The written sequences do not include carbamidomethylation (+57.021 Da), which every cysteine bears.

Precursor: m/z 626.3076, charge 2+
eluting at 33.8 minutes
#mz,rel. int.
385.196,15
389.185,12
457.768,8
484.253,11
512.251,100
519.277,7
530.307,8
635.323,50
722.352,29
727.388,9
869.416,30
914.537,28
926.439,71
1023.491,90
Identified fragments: int PGFS (389.185), y9 2+ (512.251), y5 (635.323), y6 (722.352), y7 (869.416), y8 (926.439), y9 (1023.491)
Peptide call: VEPGFSPFSER, very strong, 99%
Theoretical neutral mass: 1250.5932 Da | Error: +6.0 ppm | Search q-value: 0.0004 | Precursor neutral mass: 1250.601 Da | Order not fixed by the main ion series: V1-E2, P7-R11

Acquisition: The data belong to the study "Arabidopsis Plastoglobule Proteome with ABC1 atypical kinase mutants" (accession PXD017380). The sample was sourced from Arabidopsis thaliana. Experimental condition: strain: Col-0; time: 2.5 weeks growth; medium: soil, 16 hour photoperiod. Cleavage enzyme: trypsin. Mass spectrometer: Q Exactive.